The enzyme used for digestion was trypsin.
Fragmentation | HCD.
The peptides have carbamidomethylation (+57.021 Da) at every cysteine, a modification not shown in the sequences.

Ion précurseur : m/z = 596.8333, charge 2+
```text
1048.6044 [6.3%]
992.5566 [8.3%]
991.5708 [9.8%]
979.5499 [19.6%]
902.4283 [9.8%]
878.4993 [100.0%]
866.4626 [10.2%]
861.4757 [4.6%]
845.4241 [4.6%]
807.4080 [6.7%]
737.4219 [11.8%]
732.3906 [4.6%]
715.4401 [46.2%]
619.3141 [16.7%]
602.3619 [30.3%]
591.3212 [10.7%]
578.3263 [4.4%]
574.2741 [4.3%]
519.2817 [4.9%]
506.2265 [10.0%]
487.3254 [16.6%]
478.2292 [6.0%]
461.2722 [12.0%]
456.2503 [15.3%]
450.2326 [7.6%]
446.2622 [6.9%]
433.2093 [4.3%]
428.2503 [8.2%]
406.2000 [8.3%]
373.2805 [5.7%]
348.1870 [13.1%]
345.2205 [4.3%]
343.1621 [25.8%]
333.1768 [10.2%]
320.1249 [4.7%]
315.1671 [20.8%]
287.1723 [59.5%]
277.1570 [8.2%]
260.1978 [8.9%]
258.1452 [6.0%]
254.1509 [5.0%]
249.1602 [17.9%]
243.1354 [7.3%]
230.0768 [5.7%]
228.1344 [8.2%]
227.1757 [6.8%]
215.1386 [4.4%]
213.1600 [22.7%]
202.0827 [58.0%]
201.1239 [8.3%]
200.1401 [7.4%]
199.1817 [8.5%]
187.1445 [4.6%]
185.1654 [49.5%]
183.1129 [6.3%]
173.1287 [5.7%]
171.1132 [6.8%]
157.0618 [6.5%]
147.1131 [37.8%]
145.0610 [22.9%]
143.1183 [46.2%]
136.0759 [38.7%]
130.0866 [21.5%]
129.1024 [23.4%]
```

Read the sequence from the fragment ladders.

The precursor's neutral mass is 1191.652 Da, given m/z 596.8333 and charge 2+.

y series, reading in from the C-terminus, initial value water plus a proton (19.018):
y1 147.1131: +128.0953 = K
y2 260.1978: +113.0847 = L/I
y3 373.2805: +113.0827 = L/I
y4 487.3254: +114.0449 = N
y6 715.4401: +228.1147 = a mass that would fit D + L/I, or E + V
y7 878.4993: +163.0592 = Y
y9 1048.6044: +170.1051 = a mass that would fit A + V, or G + L/I
Final y -> MH+: 144.05 = a mass that would fit G + S

b ions in order from the N-terminus, measured from a proton (1.007):
b2 145.0610: +144.0537 = a mass that would fit G + S
b3 202.0827: +57.0217 = G
b4 315.1671: +113.0844 = L/I
b5 478.2292: +163.0621 = Y
b6 591.3212: +113.0920 = L/I

Between the cleavages of b 591.3212 and y 487.3254, by the precursor mass: 115.02 = D

These singly charged ions give only part of the sequence: {144.0537}GLYLDNLLK. Mass does not tell L from I, so L stands for either.

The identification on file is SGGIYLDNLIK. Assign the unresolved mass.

Gap 144.0537 -> SG (144.053)
Calculated mass 1191.650 Da; observed 1191.652 Da.

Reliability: very strong, 99%
Interpreted peaks:
147.1131  y1
260.1978  y2
373.2805  y3
487.3254  y4
715.4401  y6
878.4993  y7
1048.6044  y9
145.0610  b2
202.0827  b3
315.1671  b4
478.2292  b5
591.3212  b6
129.1024  y1-18
130.0866  y1-17
861.4757  y7-17
287.1723  a4
450.2326  a5
143.1183  GI-28 internal
171.1132  GI internal
199.1817  LI-28 internal
200.1401  NL-28 internal
227.1757  LI internal
228.1344  NL internal
230.0768  DN internal
249.1602  IY-28 internal
277.1570  IY internal
343.1621  LDN internal
506.2265  YLDN internal
136.0759  Y immonium